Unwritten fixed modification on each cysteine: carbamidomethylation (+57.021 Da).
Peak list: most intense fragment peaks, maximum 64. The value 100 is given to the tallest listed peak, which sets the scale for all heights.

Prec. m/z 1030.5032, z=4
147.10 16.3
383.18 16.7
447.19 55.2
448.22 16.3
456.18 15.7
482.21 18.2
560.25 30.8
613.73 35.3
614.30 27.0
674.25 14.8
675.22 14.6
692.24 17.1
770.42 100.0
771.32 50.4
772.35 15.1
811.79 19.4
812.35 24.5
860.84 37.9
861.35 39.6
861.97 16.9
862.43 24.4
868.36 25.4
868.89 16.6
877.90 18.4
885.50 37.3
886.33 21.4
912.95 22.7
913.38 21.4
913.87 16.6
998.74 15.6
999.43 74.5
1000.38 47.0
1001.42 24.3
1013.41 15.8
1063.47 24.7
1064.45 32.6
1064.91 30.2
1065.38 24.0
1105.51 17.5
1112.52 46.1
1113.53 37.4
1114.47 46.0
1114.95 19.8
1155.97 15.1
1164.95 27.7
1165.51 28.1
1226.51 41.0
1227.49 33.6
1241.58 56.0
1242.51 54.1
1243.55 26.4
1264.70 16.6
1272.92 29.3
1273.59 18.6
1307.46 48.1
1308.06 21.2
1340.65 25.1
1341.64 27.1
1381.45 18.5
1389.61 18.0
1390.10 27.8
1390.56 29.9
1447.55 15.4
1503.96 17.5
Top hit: RHSTPIGISNYPESTIATSDVTSESM[Oxidation]VEINDPLLGNEK selected as M+1 (70%) / RHSTPIGISN[Deamidated]YPESTIATSDVTSESM[Oxidation]VEINDPLLGNEK (15%)
Measured neutral mass: 4117.984 Da (M+1 peak)
Fragment ions, taking the likeliest candidate: 147.10 [y1], 447.19 [y4], 560.25 [y5], 770.42 [y7], 885.50 [y8], 999.43 [y9], 1112.52 [y10], 1241.58 [y11], 1340.65 [y12], 482.21 [b4], 692.24 [b6], 1063.47 [b10], 1226.51 [b11], 613.73 [b11++], 912.95 [b17++], 1064.45 [b20++], 1114.47 [b21++], 1164.95 [b22++], 1272.92 [b24++], 1390.10 [b26++], 1503.96 [b28++], 868.36 [y8-NH3], 674.25 [b6-H2O], 877.90 [b16++ or b25+++], 1105.51 [b21-NH3++ or b21-H2O++], 1155.97 [b22-NH3++ or b22-H2O++], 448.22 [y4 isotope], 771.32 [y7 isotope], 886.33 [y8 isotope], 1000.38 [y9 isotope], 1113.53 [y10 isotope], 1227.49 [b11 isotope], 1242.51 [y11 isotope]

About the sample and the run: Taxonomy: Mus musculus. Protein cleavage by trypsin. For these measurements the instrument was Orbitrap Fusion Lumos and fragmentation was done by HCD. Fragments were measured at unit resolution, so match them within 0.5 m/z.